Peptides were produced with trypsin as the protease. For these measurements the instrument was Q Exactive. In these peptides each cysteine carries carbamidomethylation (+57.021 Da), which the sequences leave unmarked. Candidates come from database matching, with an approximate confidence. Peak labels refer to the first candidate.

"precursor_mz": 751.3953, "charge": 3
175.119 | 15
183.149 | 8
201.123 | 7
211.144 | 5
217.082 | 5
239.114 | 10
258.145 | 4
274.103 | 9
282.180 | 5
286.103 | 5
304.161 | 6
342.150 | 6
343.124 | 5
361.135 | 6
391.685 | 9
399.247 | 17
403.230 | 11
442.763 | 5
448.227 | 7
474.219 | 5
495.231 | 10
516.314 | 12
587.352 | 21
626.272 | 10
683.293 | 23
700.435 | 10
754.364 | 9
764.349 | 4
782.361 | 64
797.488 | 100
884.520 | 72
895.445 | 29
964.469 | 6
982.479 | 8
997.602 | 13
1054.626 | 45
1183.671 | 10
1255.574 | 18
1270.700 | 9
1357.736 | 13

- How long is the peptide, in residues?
  Its length is 22 residues.

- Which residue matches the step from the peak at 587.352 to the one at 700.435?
  The difference is 113.083, which corresponds to leucine or isoleucine (L/I), residue mass 113.084.

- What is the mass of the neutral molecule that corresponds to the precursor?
  2251.164 Da, i.e. (m/z − 1.00728) × 3.

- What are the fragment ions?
  175.119: y1; 304.161: y2; 403.230: y3; 516.314: y4; 587.352: y5; 700.435: y6; 797.488: y7; 399.247: y7²⁺; 884.520: y8; 442.763: y8²⁺; 997.602: y9; 1054.626: y10; 1183.671: y11; 1270.700: y12; 1357.736: y13; 239.114: b2; 495.231: b5; 626.272: b6; 683.293: b7; 342.150: b7²⁺; 782.361: b8; 391.685: b8²⁺; 895.445: b9; 448.227: b9²⁺; 982.479: b10; 1255.574: b13; 764.349: b8-H2O; 964.469: b10-H2O; 754.364: a8; 183.149: internal PL-CO; 201.123: internal IS; 211.144: internal PL; 217.082: internal SE; 258.145: internal GLS; 274.103: internal SEG; 282.180: internal PLA; 361.135: internal SSEG

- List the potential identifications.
  THGAQMGVISSEGLSPLALVER - secure

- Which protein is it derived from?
  Carbamoyl phosphate synthase small chain (carA, Q1D6L7), residues 124 to 145.

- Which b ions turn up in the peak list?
  b2, b5, b6, b7, b8, b9, b10 and b13.

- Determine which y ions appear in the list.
  y1, y2, y3, y4, y5, y6, y7, y8, y9, y10, y11, y12 and y13.